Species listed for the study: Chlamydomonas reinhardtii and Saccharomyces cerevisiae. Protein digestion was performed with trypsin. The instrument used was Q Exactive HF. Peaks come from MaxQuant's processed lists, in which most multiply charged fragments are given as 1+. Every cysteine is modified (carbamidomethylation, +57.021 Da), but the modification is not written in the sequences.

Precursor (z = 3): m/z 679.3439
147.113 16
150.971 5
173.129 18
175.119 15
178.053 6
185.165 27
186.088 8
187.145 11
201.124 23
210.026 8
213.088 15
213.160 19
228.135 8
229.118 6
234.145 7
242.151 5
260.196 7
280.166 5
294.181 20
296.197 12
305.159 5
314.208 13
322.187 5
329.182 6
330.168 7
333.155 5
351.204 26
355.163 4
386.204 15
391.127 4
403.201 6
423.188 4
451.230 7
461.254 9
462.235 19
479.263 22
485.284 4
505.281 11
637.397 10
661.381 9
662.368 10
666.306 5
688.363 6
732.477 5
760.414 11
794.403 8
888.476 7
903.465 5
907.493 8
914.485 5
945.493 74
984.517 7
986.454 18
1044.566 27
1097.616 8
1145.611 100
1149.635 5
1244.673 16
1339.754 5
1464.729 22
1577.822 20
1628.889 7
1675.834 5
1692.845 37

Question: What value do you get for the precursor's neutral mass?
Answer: The neutral mass is 2035.010 Da, from (m/z − 1.00728) × 3.

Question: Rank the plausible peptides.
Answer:
  (ac)-STLDIAEDNKIKNEEFK | 0.99

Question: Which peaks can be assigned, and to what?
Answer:
147.11,y1
213.09,b2-18
294.18,y2
330.17,int TLD
666.31,y5
794.40,y6
903.47,y15(2+)
907.49,y7
945.49,y16-17(2+)
1149.64,y9
1464.73,y12
1577.82,y13
1675.83,y14-17
1692.85,y14